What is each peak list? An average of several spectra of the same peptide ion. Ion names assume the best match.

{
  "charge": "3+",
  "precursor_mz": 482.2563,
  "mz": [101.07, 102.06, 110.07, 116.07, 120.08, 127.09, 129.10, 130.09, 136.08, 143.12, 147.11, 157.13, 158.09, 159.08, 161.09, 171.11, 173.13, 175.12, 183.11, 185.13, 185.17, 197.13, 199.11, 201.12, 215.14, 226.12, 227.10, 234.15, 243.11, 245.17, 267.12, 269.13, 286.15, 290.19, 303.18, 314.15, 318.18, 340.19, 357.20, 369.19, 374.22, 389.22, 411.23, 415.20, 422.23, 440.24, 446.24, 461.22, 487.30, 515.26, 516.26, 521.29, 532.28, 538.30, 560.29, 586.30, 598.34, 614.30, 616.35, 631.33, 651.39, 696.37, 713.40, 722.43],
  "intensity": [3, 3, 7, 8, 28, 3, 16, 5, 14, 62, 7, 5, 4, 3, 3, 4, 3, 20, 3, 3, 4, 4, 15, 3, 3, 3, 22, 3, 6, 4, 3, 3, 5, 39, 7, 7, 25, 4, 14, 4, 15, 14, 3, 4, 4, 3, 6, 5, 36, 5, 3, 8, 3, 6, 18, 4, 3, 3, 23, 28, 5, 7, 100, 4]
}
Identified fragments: y1 +R (175.12), y2 +Q (303.18), y3 +A (374.22), y4 +L (487.30), y5 +E (616.35), y6 +P (713.40), y6++ (357.20), b1 +(+57.02)-L (171.11), b2 +F (318.18), b3 +A (389.22), b4 +G (446.24), b5 +N (560.29), b6 +A (631.33), y1-NH3 (158.09), y2-NH3 (286.15), y5-H2O (598.34), y6-NH3 (696.37), b6-NH3 (614.30), a1 (143.12), a2 (290.19), a5 (532.28), internal LA-CO (157.13), internal LA (185.13), internal TP (199.11), internal PE (227.10), internal AGN (243.11), internal AGNA (314.15), internal PEL (340.19), internal PELA (411.23), Q immonium (101.07), E immonium (102.06), F immonium (120.08)
Sequence: (+57.02)-LFAGNATPELAQR
Chance of being right: 0.99
Calculated mass: 1443.7470 Da
Bond coverage: 12 of 12
Species: Escherichia coli
Residues whose order the peaks leave open: none

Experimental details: The sample comes from Escherichia coli. Peptides were fragmented with HCD.